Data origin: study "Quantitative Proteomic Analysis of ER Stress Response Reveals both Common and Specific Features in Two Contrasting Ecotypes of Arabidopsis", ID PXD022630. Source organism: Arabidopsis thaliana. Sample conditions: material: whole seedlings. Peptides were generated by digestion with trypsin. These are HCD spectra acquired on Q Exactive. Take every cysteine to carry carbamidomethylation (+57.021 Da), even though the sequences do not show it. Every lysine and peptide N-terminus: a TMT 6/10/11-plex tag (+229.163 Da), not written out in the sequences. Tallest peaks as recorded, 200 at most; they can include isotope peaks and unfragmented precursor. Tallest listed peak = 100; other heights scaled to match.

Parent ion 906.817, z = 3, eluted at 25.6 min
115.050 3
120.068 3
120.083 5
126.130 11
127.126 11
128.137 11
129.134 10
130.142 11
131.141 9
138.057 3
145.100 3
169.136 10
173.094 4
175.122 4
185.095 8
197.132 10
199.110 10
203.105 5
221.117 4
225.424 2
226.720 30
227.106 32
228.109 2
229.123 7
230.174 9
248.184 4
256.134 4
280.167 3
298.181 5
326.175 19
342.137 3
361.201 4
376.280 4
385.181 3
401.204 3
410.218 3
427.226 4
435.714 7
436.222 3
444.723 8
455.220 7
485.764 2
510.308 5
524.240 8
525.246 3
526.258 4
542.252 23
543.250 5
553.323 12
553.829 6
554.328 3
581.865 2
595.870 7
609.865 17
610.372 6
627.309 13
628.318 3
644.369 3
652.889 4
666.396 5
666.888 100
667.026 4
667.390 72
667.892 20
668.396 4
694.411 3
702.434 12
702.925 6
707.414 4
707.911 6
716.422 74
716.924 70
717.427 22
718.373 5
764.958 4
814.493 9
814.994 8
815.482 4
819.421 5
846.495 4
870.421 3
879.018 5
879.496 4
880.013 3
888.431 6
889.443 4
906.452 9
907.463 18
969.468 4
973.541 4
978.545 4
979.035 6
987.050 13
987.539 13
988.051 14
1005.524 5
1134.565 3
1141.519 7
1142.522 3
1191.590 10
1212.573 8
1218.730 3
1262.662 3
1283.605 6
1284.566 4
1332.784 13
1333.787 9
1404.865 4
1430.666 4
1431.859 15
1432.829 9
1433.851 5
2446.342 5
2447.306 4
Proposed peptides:
  EKNTSSLNVPVETDPEVEATT (firm)
Backbone bonds with an ion: 10 of 20
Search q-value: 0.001
Neutral mass: 2717.429 Da
Order not shown by the fragments: E1-S6, T13-D14, P15-A19
Interpreted peaks: 666.888 b8^2+, 716.422 b9^2+, 667.390 b8^2+ iso1, 716.924 b9^2+ iso1, 542.252 internal-PVETD, 717.427 b9^2+ iso2, 667.892 b8^2+ iso2, 326.175 internal-PVE, 609.865 b7^2+, 1431.859 b9, 988.051 b14^2+ iso2, 987.539 b14^2+ iso1, 1332.784 b8, 987.050 b14^2+, 553.323 b6^2+, 130.142 reporter, 127.126 reporter, 128.137 reporter, 126.130 reporter, 129.134 reporter, 1333.787 b8 iso1, 230.174 intact tag, 131.141 reporter, 814.493 b11^2+, 814.994 b11^2+ iso1, 455.220 internal-PEVE, 979.035 b14-17^2+ iso1, 553.829 b6^2+ iso1, 707.911 b9-17^2+, 610.372 b7^2+ iso1, 203.105 y2-18, 543.250 internal-PVETD iso1, 879.018 b12^2+, 764.958 b10^2+, 815.482 b11^2+ iso2, 221.117 y2, 707.414 b9-18^2+, 427.226 internal-PVET, 526.258 internal-PEVEA, 668.396 b8^2+ iso3, 978.545 b14-17^2+, 401.204 internal-VEAT, 342.137 internal-DPE, 1218.730 b7, 120.068 y1, 554.328 b6^2+ iso2
Probably co-isolated: EGTSNTSVEGVFAAGDVQDHEWR [z=3] - 175.122 y1, 361.201 y2, 627.309 y4, 718.373 b5, 819.421 b6, 906.452 b7, 969.468 y7, 1005.524 b8, 1134.565 b9, 1141.519 y9, 1191.590 b10, 1212.573 y10, 1283.605 y11, 1430.666 y12